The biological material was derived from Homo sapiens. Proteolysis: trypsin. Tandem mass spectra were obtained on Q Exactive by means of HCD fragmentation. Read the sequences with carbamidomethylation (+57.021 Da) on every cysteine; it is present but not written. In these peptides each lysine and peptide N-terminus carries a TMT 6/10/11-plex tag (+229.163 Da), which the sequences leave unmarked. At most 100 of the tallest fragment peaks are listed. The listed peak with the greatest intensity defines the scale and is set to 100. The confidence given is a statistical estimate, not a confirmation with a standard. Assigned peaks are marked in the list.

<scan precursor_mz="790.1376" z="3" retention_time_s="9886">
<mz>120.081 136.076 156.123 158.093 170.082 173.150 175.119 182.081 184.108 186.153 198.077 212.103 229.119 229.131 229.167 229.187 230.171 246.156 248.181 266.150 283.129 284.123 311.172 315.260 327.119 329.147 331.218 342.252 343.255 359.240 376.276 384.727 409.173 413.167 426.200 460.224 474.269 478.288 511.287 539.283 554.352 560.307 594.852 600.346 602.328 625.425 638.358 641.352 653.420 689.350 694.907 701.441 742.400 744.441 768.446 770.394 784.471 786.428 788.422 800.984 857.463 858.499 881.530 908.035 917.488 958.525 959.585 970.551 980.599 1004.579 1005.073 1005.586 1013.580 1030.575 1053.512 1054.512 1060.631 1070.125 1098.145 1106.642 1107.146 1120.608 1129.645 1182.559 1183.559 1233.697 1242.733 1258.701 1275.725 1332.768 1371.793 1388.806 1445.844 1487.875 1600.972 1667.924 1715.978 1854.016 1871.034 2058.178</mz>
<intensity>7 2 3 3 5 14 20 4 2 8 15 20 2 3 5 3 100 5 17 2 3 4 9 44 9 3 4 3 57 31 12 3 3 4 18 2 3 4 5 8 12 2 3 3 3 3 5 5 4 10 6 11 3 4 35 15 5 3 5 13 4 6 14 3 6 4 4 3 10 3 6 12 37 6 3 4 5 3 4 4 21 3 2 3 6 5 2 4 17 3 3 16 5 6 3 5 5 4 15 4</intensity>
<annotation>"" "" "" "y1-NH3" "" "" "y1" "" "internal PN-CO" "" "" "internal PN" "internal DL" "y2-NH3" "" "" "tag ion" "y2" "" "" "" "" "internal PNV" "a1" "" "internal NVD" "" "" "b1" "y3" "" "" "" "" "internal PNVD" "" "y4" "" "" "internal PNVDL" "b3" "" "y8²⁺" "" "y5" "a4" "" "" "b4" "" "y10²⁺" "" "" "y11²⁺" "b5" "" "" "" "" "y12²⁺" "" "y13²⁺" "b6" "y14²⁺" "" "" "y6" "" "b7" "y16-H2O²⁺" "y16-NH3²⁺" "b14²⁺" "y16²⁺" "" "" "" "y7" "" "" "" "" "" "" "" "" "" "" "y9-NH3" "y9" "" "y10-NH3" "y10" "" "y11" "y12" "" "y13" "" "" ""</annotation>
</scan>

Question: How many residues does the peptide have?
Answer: Number of residues: 17.

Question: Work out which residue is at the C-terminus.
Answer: Arginine, written R.

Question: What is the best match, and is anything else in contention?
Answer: LPNVDLVLSQTKQDIAR, probability 99%

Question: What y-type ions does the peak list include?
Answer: y1, y2, y3, y4, y5, y6, y7, y8, y9, y10, y11, y12, y13, y14 and y16.

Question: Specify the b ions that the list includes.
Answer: b1, b3, b4, b5, b6, b7 and b14.

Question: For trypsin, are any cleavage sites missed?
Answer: Missed sites: 1, after K12.

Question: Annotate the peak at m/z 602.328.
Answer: You are looking at y5 at m/z 602.328, which corresponds to the last 5 residues (QDIAR), charge 1+.